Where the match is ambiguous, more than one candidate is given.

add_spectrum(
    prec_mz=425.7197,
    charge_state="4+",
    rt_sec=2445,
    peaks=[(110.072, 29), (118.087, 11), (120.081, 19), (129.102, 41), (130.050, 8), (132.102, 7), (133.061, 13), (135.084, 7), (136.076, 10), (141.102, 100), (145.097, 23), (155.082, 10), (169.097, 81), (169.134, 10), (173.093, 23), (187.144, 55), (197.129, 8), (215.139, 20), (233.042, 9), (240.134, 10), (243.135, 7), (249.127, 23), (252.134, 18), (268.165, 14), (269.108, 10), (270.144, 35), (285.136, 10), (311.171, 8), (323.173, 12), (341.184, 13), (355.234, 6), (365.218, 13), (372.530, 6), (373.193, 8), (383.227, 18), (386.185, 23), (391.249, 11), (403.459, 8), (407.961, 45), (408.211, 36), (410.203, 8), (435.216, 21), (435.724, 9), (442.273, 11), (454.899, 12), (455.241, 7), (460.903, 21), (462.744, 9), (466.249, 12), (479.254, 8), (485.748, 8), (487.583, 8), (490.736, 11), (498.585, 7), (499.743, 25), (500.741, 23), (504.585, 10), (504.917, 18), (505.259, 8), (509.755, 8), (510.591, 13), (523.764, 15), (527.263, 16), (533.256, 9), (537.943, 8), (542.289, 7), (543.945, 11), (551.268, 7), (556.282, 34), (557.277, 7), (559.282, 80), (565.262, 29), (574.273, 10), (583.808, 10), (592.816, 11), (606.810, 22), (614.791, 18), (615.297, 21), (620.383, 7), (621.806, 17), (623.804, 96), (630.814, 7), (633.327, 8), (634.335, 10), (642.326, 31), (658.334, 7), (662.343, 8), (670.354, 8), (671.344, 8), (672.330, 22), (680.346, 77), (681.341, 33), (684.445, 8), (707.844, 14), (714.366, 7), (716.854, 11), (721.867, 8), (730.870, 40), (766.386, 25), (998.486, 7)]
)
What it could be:
- APATLEADRGGKFHMV (confidence 99%)
Mods: none | Formula: C74H118N22O22S | Calculated monoisotopic mass: 1698.8512 Da | Cleavages seen: 12 of 15 | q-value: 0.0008 | Source protein: Activator of 90 kDa heat shock protein ATPase homolog 1 (AHSA1, O95433) | Location: 238-253 | Taxon: Homo sapiens | Observed mass: 1698.850 Da | Order not fixed by the main ion series: R9-K12
Annotated peaks:
mz,ion
110.072,immonium H
118.087,y1
120.081,immonium F
141.102,a2
145.097,int. AT-CO
155.082,int. AT-H2O
169.097,b2
173.093,int. AT
187.144,int. TL-CO
197.129,int. TL-H2O
215.139,int. TL
240.134,b3
243.135,int. LE
249.127,y2
252.134,int. PAT-H2O
269.108,int. HM
270.144,int. PAT
285.136,int. FH
311.171,y8+++
323.173,b4-H2O
341.184,b4
373.193,y10+++
383.227,int. PATL
386.185,y3
407.961,y15++++
408.211,y15++++ isotope
466.249,y8++
487.583,y13+++
523.764,y9++
533.256,y4
559.282,y10++
614.791,y11-H2O++
615.297,y11-NH3++
623.804,y11++
671.344,y12-H2O++
680.346,y12++
721.867,y13-H2O++
730.870,y13++
766.386,y14++

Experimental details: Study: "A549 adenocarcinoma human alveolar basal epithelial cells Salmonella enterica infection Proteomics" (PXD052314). Species in the dataset: Escherichia coli and Homo sapiens. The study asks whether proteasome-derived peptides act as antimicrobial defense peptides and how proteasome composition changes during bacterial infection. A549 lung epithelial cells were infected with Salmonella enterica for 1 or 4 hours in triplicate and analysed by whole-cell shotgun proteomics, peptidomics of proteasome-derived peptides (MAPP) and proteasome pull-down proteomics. Conditions of this sample: strain: A549; material: cells. There was no protease digestion in this experiment. Fragmentation by HCD; spectra measured on Orbitrap Exploris 480.